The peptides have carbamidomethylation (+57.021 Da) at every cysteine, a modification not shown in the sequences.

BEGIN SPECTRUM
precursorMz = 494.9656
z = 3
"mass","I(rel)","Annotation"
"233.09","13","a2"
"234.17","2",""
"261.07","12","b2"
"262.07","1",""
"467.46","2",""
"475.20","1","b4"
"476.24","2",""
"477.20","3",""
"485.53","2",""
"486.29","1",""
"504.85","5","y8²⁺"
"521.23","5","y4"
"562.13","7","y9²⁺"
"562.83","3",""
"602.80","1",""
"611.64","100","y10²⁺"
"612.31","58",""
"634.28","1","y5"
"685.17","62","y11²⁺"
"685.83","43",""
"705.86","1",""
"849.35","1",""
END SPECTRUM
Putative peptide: IFVDIEK(+4)LPWSK(+4) (99%)
Chemical formula: C72H103[2H]8N15O18
Calculated monoisotopic mass: 1481.8734 Da
Mass error: +1.1 ppm
Intensity explained: 63%
Cleavages seen: 6 of 11
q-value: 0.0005
Observed mass: 1481.875 Da
Stretches of unproven order: I5-K7, P9-K12

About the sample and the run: The biological source of the sample is Homo sapiens. Sample conditions: strain: 293T; material: cell lysate; extract: streptavidin affinity purification. Enzyme: trypsin. The peptides were measured on LTQ Orbitrap Velos. Fragment tolerance: 0.5 m/z.